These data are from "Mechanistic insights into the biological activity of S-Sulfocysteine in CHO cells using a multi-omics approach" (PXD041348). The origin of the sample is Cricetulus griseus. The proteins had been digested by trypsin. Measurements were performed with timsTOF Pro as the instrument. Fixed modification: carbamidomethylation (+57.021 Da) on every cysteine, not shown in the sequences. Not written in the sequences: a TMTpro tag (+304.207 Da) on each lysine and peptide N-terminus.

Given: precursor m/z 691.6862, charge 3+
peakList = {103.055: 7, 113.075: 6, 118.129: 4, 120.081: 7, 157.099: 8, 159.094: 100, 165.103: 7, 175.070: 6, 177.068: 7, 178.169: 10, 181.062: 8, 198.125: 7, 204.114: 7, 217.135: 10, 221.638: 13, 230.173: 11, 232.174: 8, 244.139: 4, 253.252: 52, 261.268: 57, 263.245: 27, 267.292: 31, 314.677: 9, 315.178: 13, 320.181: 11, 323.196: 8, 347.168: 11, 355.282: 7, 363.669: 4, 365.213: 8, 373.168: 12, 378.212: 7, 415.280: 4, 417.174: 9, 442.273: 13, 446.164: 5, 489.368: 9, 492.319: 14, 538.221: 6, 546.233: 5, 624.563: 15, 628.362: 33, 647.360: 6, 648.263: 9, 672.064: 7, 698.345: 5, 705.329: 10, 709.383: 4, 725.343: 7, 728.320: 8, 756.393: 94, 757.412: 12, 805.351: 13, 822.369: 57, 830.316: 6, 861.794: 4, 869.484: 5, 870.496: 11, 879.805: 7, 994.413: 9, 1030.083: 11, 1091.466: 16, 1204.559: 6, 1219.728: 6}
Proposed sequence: HWQILPGDPFDNSSR - 0.70
Assigned peaks: y(7) (822.369), y(9) +GD (994.413), y(10) +P (1091.466), y(10)(2+) (546.233), y(11) +L (1204.559), b(1) +H (442.273), b(1)(2+) (221.638), b(2)(2+) +W (314.677), b(3) +Q (756.393), b(4) +I (869.484), y(2)-H2O (244.139), y(7)-NH3 (805.351), internal-GDPF (417.174), immonium F (120.081), immonium W (159.094)